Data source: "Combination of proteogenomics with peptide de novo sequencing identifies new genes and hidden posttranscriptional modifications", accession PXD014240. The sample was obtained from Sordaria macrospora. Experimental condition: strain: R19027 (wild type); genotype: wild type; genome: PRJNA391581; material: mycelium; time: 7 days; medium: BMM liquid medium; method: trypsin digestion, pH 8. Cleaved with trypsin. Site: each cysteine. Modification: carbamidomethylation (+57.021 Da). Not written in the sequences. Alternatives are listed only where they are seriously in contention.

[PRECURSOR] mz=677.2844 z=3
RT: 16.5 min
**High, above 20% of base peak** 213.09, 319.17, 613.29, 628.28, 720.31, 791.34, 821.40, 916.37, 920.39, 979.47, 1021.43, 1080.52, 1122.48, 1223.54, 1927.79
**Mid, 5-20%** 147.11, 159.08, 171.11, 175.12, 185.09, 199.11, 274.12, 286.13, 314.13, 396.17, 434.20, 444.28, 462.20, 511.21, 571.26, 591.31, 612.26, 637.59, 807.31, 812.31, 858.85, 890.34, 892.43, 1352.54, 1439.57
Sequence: TPDGGYSETTTEYGHDGSR - 0.99
Theoretical neutral mass: 2028.8297 Da
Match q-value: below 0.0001
Species: Sordaria macrospora
Measured neutral mass: 2028.831 Da
Termini: one end was not made by the enzyme
Fragment assignments: 175.12 y1, 319.17 y3, 434.20 y4, 571.26 y5, 286.13 y5^2, 628.28 y6, 791.34 y7, 396.17 y7^2, 920.39 y8, 1021.43 y9, 511.21 y9^2, 1122.48 y10, 1223.54 y11, 612.26 y11^2, 720.31 y13^2, 858.85 y16^2, 916.37 y17^2, 199.11 b2, 314.13 b3, 807.31 b8, 890.34 b9-H2O, 171.11 a2, 185.09 internal-PD-CO, 213.09 internal-PD